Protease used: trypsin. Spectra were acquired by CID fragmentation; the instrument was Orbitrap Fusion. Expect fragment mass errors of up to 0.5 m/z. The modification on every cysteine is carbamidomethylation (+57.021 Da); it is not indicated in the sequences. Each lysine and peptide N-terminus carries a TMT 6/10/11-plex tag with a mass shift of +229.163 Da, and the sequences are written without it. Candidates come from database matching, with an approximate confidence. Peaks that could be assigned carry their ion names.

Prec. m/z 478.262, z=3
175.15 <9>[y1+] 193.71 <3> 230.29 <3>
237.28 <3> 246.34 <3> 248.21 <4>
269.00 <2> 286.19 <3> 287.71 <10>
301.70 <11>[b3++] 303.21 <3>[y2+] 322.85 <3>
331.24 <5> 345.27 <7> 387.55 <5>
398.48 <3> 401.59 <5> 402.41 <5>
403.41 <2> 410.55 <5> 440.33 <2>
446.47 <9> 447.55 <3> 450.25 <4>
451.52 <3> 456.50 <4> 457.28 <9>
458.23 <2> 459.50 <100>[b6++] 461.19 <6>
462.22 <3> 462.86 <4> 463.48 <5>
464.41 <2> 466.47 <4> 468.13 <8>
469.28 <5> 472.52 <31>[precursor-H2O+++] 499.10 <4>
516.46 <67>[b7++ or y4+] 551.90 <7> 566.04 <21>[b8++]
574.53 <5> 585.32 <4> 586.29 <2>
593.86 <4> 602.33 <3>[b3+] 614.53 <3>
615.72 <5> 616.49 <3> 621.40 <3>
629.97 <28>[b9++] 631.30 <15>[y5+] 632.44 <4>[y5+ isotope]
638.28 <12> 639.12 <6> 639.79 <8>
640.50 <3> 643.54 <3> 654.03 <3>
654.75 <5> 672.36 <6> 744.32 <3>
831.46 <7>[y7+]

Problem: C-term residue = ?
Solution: R (arginine).

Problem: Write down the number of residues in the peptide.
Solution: 10 residues long.

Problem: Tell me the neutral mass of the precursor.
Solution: In daltons, 1431.764, from (m/z − 1.00728) × 3.

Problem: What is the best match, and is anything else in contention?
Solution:
* RSESLDNVQR	99%